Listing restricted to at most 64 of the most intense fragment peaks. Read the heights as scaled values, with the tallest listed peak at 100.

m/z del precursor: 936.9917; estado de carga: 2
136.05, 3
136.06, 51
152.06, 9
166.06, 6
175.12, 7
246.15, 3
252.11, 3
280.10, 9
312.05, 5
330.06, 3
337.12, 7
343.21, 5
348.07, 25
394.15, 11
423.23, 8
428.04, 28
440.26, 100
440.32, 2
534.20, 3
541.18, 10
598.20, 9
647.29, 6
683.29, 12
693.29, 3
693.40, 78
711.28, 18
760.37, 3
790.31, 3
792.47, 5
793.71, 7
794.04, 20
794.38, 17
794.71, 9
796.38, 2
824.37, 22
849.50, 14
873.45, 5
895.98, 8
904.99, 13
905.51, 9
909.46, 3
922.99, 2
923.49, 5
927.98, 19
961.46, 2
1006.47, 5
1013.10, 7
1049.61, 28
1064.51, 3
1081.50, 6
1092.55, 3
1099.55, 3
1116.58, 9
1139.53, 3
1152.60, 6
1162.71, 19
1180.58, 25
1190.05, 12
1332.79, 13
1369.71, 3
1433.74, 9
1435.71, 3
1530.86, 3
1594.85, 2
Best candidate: [Formyl]-HNGGM[Oxidation]GLLLSGVPGVPPAR
Probability correct: 90%
Modifications: formylation on the N-terminus and oxidation on M5
Molecular formula: C81H133N25O24S
Matched intensity: 61%
Bonds covered: 15 of 18
From protein: Alanine dehydrogenase (CCNA_03689, A0A0H3CC84)
Position in protein: 152-170
Order not fixed by the main ion series: L9-S10, P13-V15
Matched peaks: y1 175.12; y2 246.15; y3 343.21; y4 440.26; y7 693.40; y8 792.47; y9 849.50; y11 1049.61; y14 1332.79; b1 166.06; b2 280.10; b3 337.12; b4 394.15; b5 541.18; b6 598.20; b7 711.28; b8 824.37; b11 1081.50; b12 1180.58; y4-NH3 423.23; b6-CH4SO 534.20; b7-CH4SO 647.29; b8-CH4SO 760.37; b9-CH4SO 873.45; b10-H2O 1006.47; b12-CH4SO 1116.58; a2 252.11; a7 683.29; parent-CH4SO^2 904.99; parent-H2O^2 927.98

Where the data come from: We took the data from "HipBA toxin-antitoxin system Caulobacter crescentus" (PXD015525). Organism(s): Caulobacter vibrioides NA1000. Conditions of this sample: strain: NA1000; material: cells; genotype: wild type; time: exponential phase; medium: PYE; extract: SCX fraction, IMAC phosphopeptide enrichment. The digesting enzyme was trypsin. Which instrument and fragmentation? Q Exactive and HCD.